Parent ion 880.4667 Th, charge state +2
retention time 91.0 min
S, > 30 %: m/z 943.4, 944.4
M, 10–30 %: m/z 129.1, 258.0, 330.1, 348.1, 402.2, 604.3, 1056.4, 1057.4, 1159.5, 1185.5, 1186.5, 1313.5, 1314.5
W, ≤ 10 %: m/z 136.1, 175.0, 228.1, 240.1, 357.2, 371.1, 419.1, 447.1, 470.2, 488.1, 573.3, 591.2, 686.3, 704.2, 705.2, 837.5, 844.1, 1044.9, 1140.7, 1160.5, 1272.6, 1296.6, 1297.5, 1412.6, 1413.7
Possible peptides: {"LSFVQELPLESDGAVR": "99%"}
Mods: none
Elemental formula: C78H126N20O26
Precursor mass error: +2.1 ppm
Share of listed intensity explained: 73%
Bond coverage: 8 of 15
Precursor neutral mass: 1758.919 Da
Peak identities:
* 175.0 = y1
* 330.1 = b3-H2O
* 348.1 = b3
* 402.2 = y4
* 419.1 = a4
* 447.1 = b4
* 604.3 = y6
* 686.3 = b6-H2O
* 704.2 = b6
* 943.4 = y9
* 944.4 = y9 13C
* 1056.4 = y10
* 1057.4 = y10 13C
* 1185.5 = y11
* 1186.5 = y11 13C
* 1296.6 = y12-NH3
* 1297.5 = y12-NH3 13C
* 1313.5 = y12
* 1314.5 = y12 13C
* 1412.6 = y13
* 1413.7 = y13 13C

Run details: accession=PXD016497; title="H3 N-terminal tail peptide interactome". The biological material was derived from Xenopus laevis. Conditions of this sample: material: egg extract; extract: biotinylated H3.3 N-terminal tail peptide pull-down, streptavidin beads. Digestion protease: trypsin. The fragmentation method was HCD, and the measurements were made on Orbitrap Fusion. The fragment scans are low resolution (about ±0.5 m/z).